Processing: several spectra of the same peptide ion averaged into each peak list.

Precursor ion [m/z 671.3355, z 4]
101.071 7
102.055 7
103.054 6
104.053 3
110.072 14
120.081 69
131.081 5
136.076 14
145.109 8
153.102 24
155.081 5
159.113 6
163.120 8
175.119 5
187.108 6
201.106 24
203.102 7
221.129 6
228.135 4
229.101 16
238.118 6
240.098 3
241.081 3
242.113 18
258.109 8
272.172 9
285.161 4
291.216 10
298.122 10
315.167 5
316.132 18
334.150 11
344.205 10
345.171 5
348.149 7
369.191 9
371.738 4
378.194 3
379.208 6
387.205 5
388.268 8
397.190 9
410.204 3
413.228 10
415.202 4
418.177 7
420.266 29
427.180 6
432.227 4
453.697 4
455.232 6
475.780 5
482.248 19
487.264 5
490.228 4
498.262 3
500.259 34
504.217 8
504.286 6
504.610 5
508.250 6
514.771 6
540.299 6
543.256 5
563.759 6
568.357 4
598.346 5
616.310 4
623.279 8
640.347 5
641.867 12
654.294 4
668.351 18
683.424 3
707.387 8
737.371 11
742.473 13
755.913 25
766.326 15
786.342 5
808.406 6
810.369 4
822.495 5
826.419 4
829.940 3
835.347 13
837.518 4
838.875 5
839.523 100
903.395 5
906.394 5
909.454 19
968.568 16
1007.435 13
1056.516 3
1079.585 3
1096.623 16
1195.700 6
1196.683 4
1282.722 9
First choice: [iTRAQ4plex]-AQSS[Phospho]PASATFPMSVQEPPTK[iTRAQ4plex]PR
Conf.: 55%
Not ruled out: [iTRAQ4plex]-AQS[Phospho]SPASATFPMSVQEPPTK[iTRAQ4plex]PR, 45%
Protein match: Histone deacetylase 4 (Hdac4, Q6NZM9); Location: 627-648; Organism: Mus musculus
Ions assigned under the best match: 101.071: imm. Q; 102.055: imm. E; 104.053: imm. M; 120.081: imm. F; 145.109: cleaved tag; 159.113: int(SV-CO); 175.119: y1; 187.108: int(SV); 201.106: int(PM-CO); 228.135: int(VQ); 229.101: int(PM); 240.098: int(QE-H2O); 258.109: int(QE); 272.172: y2; 298.122: int(PMS-H2O); 315.167: int(SVQ); 316.132: int(PMS); 344.205: b2; 371.738: y5++; 413.228: b3-H2O; 415.202: int(PMSV); 420.266: y6++; 475.780: y7-H2O++; 500.259: b4-H3PO4; 540.299: y8-NH3++; 543.256: int(PMSVQ); 568.357: int(PPTK[iTRAQ4plex]); 598.346: y9++; 641.867: y10++; 668.351: b6-H3PO4; 707.387: y11++; 742.473: y5; 755.913: y12++; 766.326: b6; 822.495: y6-NH3; 826.419: b8-H3PO4; 835.347: b7-H2O; 839.523: y6; 968.568: y7; 1007.435: b9-H2O; 1096.623: y8; 1195.700: y9; 1282.722: y10

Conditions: The analysed material came from Mus musculus. The technique used to fragment the peptides was HCD.